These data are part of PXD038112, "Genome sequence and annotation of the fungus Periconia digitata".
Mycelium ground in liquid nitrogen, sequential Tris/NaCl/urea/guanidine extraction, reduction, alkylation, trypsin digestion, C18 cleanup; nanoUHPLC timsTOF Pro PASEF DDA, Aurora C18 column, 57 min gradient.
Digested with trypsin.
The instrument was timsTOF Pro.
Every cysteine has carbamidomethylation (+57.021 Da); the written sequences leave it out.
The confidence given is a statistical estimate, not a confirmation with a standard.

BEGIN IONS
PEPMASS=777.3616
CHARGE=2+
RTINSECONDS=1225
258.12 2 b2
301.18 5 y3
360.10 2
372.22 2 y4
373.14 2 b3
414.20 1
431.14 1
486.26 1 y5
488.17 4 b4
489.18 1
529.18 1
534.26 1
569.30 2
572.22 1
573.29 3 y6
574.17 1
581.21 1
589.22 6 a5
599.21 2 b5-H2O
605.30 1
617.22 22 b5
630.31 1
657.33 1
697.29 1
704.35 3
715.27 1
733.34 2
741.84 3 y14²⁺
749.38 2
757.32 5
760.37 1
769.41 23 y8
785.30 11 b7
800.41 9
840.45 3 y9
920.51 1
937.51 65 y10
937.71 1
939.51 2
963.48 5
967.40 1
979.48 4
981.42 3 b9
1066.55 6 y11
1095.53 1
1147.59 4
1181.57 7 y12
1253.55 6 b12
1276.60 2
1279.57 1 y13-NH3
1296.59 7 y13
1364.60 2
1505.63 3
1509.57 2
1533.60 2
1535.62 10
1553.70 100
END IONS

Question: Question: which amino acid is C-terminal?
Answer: K, lysine.

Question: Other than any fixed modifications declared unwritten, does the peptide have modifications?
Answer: No, none.

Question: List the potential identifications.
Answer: AWDDEPAPVSNAPGK
Probability: 99%

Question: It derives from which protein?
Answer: ENTH domain-containing protein (PDIGIT_LOCUS7865, A0A9W4UGW8), residues 285 to 299.